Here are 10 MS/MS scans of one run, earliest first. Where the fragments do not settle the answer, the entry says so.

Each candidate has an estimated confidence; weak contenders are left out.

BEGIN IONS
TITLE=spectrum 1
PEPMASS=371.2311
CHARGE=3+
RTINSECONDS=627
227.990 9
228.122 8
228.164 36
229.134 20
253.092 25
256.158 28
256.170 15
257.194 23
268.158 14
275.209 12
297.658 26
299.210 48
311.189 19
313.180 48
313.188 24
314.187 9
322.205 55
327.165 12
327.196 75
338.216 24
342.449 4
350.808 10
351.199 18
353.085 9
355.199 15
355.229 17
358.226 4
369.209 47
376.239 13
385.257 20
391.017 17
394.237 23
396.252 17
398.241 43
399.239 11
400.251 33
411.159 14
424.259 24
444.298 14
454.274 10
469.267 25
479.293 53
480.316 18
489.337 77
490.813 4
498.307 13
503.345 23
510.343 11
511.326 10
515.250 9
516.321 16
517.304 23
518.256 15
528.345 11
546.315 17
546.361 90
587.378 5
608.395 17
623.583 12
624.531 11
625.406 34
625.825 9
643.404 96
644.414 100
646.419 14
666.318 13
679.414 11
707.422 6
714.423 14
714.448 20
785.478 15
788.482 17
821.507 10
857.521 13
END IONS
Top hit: K(fo)VAAAPGTLKK [highly likely]
Calculated monoisotopic mass: 1110.6761 Da
Precursor error: -4.2 ppm
Matched intensity: 42%
Bonds covered: 7 of 10
Peaks accounted for: 643.404 is y_6, 546.361 is y_5, 489.337 is y_4, 327.196 is b_3, 322.205 is y_6^2, 299.210 is a_3, 369.209 is internal-PGTL, 398.241 is b_4, 625.406 is y_6-H2O, 400.251 is internal-GTLK, 313.188 is internal-VAAA, 257.194 is y_2-H2O, 714.448 is y_7, 256.170 is b_2, 785.478 is y_8, 275.209 is y_2, 327.165 is internal-APGT, 528.345 is y_5-H2O

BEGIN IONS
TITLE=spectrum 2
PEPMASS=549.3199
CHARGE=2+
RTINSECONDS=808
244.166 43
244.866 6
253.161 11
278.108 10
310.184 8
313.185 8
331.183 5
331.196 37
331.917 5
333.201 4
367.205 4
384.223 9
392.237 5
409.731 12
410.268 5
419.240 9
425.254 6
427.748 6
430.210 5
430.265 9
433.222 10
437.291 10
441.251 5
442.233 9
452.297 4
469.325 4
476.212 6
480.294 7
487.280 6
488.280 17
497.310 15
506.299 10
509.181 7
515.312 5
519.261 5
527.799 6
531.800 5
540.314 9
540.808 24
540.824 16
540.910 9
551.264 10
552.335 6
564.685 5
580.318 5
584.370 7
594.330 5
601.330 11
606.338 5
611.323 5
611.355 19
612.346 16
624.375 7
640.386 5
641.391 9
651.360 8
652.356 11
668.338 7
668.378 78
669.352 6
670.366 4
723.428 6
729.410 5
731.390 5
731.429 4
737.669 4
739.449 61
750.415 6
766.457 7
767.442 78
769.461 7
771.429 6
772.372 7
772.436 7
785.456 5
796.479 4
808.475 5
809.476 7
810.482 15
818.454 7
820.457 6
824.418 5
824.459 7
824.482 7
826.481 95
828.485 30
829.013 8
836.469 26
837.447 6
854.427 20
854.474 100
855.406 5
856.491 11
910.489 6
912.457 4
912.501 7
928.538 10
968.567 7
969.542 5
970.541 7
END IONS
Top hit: (cam)-IRGINGVSPK [more likely than not]
Peaks accounted for: 854.474 is b_8, 826.481 is a_8, 767.442 is b_7, 668.378 is b_6, 739.449 is a_7, 244.166 is y_2, 331.196 is y_3, 836.469 is b_8-H2O, 540.808 is precursor-NH3^2, 611.355 is b_5, 497.310 is b_4, 601.330 is y_6, 430.265 is y_4, 384.223 is b_7^2, 419.240 is b_8-NH3^2, 540.314 is precursor-H2O^2, 651.360 is b_6-NH3, 310.184 is b_2-NH3, 313.185 is y_3-H2O, 480.294 is b_4-NH3, 771.429 is y_8, 487.280 is y_5, 427.748 is b_8^2, 750.415 is b_7-NH3, 837.447 is b_8-NH3, 910.489 is y_9-NH3, 441.251 is internal-RGIN, 594.330 is b_5-NH3, 640.386 is a_6, 367.205 is b_3-NH3

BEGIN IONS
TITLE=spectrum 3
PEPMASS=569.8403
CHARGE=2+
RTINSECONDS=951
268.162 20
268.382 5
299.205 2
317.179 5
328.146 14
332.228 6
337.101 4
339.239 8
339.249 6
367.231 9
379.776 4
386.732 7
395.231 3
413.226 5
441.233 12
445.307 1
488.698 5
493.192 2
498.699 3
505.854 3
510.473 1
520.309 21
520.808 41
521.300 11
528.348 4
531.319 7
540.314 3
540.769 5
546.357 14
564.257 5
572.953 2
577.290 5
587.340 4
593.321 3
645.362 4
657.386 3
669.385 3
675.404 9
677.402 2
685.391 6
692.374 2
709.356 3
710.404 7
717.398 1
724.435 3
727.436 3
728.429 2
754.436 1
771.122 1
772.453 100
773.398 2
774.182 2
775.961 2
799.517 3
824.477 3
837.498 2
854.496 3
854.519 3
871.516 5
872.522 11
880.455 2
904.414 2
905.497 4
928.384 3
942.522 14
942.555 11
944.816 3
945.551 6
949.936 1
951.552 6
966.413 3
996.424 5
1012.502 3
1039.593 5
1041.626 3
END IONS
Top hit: VPAVPETLK(cam)K [more likely than not] or VPAVPETLKK(cam) [less likely]
These differ only in where the modification sits.
Peaks accounted for (first sequence): 772.453 is y_6, 520.309 is y_9^2, 268.162 is b_3, 328.146 is internal-PET, 546.357 is y_4, 441.233 is internal-PETL, 942.555 is y_8, 367.231 is b_4, 675.404 is y_5, 339.239 is a_4, 386.732 is y_6^2, 332.228 is y_2, 1039.593 is y_9, 871.516 is y_7, 528.348 is y_4-H2O, 593.321 is b_6, 854.496 is y_7-NH3, 657.386 is y_5-H2O, 299.205 is internal-LK(cam), 754.436 is y_6-H2O, 445.307 is y_3

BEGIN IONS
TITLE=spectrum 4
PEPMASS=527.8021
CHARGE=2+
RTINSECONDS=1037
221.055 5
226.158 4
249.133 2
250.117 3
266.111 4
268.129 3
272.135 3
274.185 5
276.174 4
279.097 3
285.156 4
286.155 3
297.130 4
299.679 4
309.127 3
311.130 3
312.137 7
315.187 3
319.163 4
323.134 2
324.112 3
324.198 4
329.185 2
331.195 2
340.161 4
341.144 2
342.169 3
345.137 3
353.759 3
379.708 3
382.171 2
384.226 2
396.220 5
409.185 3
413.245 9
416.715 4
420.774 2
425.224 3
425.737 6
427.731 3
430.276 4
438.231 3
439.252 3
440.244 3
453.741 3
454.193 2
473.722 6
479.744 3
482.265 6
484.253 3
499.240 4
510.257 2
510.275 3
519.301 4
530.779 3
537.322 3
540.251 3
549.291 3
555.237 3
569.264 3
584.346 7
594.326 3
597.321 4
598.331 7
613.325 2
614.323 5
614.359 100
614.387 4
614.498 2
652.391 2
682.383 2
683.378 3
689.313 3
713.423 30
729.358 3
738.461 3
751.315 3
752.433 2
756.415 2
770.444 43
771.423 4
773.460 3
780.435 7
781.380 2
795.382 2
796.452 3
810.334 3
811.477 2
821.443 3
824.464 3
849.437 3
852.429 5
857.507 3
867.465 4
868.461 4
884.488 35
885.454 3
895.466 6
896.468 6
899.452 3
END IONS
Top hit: GINGVSPK(fo)VR [highly likely]
Calculated monoisotopic mass: 1053.5931 Da
Precursor error: -3.3 ppm
Matched intensity: 46%
Bonds covered: 6 of 9
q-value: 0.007
Peaks accounted for: 614.359 is y_5, 770.444 is y_7, 884.488 is y_8, 713.423 is y_6, 413.245 is y_3-NH3, 274.185 is y_2, 430.276 is y_3, 285.156 is b_3, 868.461 is y_8-NH3 13C, 867.465 is y_8-NH3, 342.169 is b_4, 268.129 is b_3-NH3, 440.244 is internal-VSPK(fo), 752.433 is y_7-H2O, 510.257 is b_6-H2O

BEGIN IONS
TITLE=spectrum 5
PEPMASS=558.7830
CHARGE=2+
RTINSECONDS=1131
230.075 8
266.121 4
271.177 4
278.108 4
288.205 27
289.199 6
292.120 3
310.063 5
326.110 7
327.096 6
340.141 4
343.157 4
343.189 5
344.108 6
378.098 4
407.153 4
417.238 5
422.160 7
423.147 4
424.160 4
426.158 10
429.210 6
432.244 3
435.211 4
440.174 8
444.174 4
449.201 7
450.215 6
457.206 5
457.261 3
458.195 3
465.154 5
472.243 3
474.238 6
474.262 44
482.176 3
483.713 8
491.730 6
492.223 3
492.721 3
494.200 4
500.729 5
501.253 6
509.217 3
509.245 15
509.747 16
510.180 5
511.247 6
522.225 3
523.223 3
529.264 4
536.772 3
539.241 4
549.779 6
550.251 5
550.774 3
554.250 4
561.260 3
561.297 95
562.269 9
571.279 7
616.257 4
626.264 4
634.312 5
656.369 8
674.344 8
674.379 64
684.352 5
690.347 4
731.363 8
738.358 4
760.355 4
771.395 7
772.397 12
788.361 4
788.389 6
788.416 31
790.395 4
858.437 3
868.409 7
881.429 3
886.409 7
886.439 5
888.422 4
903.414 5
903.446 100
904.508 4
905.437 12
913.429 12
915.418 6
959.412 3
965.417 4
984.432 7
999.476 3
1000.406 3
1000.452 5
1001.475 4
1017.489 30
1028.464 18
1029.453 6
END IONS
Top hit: VNN(deam)NLSGELR [almost certain]
Calculated monoisotopic mass: 1115.5571 Da
Precursor error: -5.1 ppm
Matched intensity: 55%
Bonds covered: 8 of 9
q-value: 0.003
Peaks accounted for: 903.446 is y_8, 561.297 is y_5, 674.379 is y_6, 474.262 is y_4, 788.416 is y_7, 1017.489 is y_9, 288.205 is y_2, 509.747 is y_9^2 13C, 509.245 is y_9^2, 426.158 is b_4-NH3, 656.369 is y_6-H2O, 230.075 is internal-NN(deam), 771.395 is y_7-NH3, 549.779 is precursor-H2O^2, 500.729 is y_9-NH3^2, 1000.452 is y_9-NH3, 417.238 is y_3, 886.439 is y_8-NH3, 626.264 is b_6-NH3, 343.157 is internal-N(deam)NL, 271.177 is y_2-NH3, 539.241 is b_5-NH3, 999.476 is y_9-H2O

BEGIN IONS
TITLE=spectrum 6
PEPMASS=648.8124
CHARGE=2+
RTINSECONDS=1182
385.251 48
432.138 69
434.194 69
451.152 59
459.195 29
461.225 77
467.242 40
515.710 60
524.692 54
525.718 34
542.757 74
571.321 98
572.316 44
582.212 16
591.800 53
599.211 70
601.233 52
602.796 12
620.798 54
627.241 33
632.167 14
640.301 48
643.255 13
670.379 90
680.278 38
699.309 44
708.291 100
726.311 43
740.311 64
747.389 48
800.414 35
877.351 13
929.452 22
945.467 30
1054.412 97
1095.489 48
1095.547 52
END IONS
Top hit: GGSQGE(-h2o)EVGELPR [less likely] or GGSQGEE(-h2o)VGELPR [less likely] or GGS(-h2o)QGEEVGELPR [less likely]
These differ only in where the modification sits.
Peaks accounted for (first sequence): 708.291 is b_8-H2O, 571.321 is y_5, 670.379 is y_6, 591.800 is y_11^2, 1095.547 is y_10, 385.251 is y_3, 640.301 is precursor-NH3^2, 726.311 is b_8, 627.241 is b_7

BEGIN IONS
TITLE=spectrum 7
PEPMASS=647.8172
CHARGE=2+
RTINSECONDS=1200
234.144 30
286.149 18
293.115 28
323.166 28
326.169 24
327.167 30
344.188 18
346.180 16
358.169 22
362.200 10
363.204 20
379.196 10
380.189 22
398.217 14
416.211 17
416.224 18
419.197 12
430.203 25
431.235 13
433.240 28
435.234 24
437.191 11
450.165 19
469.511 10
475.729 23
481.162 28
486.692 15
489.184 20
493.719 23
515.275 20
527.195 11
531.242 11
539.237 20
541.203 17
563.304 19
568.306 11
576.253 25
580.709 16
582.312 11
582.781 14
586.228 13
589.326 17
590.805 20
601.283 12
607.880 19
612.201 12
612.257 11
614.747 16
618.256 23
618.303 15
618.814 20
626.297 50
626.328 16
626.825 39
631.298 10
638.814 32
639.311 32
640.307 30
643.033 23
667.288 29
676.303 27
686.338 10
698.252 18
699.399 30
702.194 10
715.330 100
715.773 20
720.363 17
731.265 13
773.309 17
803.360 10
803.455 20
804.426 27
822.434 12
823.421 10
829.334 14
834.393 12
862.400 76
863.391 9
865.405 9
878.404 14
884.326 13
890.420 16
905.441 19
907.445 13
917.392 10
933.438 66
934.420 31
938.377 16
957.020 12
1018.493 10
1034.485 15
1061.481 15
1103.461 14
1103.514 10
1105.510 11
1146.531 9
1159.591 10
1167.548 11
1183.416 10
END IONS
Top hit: (carb)-ASRDEIFAQSK [more likely than not]
Peaks accounted for: 715.330 is b_6, 862.400 is b_7, 933.438 is b_8, 639.311 is precursor-NH3^2, 638.814 is precursor-H2O^2, 234.144 is y_2, 293.115 is b_5-NH3^2, 433.240 is y_4, 804.426 is y_7-H2O, 358.169 is b_6^2, 590.805 is y_10^2, 905.441 is a_8, 344.188 is y_3-H2O, 416.211 is y_4-NH3, 1061.481 is b_9, 822.434 is y_7, 531.242 is b_9^2, 362.200 is y_3

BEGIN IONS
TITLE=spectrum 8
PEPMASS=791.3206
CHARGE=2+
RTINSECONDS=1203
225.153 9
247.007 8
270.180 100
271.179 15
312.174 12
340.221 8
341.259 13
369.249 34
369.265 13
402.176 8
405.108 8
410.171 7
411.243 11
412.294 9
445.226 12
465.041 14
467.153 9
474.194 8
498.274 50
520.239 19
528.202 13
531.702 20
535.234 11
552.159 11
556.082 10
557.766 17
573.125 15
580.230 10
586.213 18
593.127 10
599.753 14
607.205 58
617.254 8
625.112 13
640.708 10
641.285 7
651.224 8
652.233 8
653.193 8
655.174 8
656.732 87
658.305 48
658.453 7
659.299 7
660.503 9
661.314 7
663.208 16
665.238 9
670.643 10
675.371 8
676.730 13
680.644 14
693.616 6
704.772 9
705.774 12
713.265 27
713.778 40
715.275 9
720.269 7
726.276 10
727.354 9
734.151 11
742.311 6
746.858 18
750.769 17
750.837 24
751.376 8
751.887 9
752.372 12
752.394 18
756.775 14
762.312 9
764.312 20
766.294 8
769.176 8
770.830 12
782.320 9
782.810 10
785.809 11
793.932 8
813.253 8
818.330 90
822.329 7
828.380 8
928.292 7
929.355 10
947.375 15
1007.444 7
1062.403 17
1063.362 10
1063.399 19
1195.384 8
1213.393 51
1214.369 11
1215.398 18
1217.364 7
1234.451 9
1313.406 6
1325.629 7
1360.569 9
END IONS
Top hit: GVLVC(triox)DEC(cam)C(cam)SVHR [highly likely]
Calculated monoisotopic mass: 1580.6381 Da
Precursor error: -7.3 ppm
Matched intensity: 48%
Bonds covered: 10 of 12
Peaks accounted for: 270.180 is b_3, 818.330 is y_6, 656.732 is y_10^2, 607.205 is y_9^2, 1213.393 is y_9, 498.274 is y_4, 658.305 is y_5, 369.249 is b_4, 713.265 is y_11^2, 531.702 is y_8^2, 764.312 is b_7, 1063.399 is y_8 13C, 520.239 is b_5, 1062.403 is y_8, 947.375 is y_7, 312.174 is y_2, 411.243 is y_3, 782.810 is precursor-NH3^2, 929.355 is y_7-H2O, 782.320 is precursor-H2O^2, 704.772 is y_11-NH3^2, 474.194 is y_7^2, 617.254 is b_6-H2O, 1195.384 is y_9-H2O, 641.285 is y_5-NH3

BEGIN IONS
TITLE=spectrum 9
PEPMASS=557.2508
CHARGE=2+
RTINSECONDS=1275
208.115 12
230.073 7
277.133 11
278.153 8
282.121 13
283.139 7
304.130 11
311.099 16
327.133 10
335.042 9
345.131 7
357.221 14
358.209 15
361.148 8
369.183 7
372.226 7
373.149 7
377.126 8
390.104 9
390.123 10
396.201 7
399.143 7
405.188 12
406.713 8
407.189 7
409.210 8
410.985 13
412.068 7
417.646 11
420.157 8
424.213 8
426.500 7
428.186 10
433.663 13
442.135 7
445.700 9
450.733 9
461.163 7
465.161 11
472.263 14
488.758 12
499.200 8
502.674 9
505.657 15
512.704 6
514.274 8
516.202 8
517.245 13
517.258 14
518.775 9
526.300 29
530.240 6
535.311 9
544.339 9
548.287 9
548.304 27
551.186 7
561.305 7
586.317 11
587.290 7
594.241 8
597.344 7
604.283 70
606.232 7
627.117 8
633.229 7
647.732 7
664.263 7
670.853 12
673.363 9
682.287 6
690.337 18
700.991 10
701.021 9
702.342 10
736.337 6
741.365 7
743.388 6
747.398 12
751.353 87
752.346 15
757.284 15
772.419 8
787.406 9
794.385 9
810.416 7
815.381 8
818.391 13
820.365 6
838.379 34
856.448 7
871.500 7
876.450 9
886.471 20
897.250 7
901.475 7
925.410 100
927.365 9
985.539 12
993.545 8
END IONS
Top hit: STSSFSC(cam)LS(-h2o)R [highly likely]
Calculated monoisotopic mass: 1112.4921 Da
Precursor error: -4.5 ppm
Matched intensity: 28%
Bonds covered: 6 of 9
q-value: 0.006
Peaks accounted for: 925.410 is y_8, 751.353 is y_6, 604.283 is y_5, 838.379 is y_7, 757.284 is b_7, 517.258 is y_4, 357.221 is y_3, 820.365 is y_7-H2O

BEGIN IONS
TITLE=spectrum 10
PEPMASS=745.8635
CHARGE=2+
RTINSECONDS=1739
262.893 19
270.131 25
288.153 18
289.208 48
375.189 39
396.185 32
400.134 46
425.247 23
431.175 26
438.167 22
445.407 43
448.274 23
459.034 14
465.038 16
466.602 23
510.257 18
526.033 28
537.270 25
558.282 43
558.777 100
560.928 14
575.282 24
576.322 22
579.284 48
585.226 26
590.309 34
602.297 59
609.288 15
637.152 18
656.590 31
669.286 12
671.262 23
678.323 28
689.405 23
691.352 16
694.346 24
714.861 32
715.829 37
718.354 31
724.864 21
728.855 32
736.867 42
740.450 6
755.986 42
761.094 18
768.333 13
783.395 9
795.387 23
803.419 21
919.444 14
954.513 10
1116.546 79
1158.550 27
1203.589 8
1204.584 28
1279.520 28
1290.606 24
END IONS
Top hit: SLSSPTDN(deam)LELSAR [about even]
Peaks accounted for: 558.777 is y_10^2, 1116.546 is y_10, 602.297 is y_11^2, 558.282 is y_5-NH3, 736.867 is precursor-H2O^2, 375.189 is b_4, 1158.550 is b_11, 1290.606 is y_12, 803.419 is y_7, 288.153 is b_3, 510.257 is y_9^2, 1203.589 is y_11

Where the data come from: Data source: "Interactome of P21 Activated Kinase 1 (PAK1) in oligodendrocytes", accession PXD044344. Sampled organism(s): Rattus norvegicus. The study asks which proteins bind P21-activated kinase 1 (PAK1) in oligodendrocytes, to find candidate regulators that keep PAK1 inactive during myelin formation. PAK1 was immunoprecipitated from primary rat oligodendrocyte cultures and its binding partners were identified by mass spectrometry. Cleavage enzyme: trypsin. Instrument | timsTOF Pro.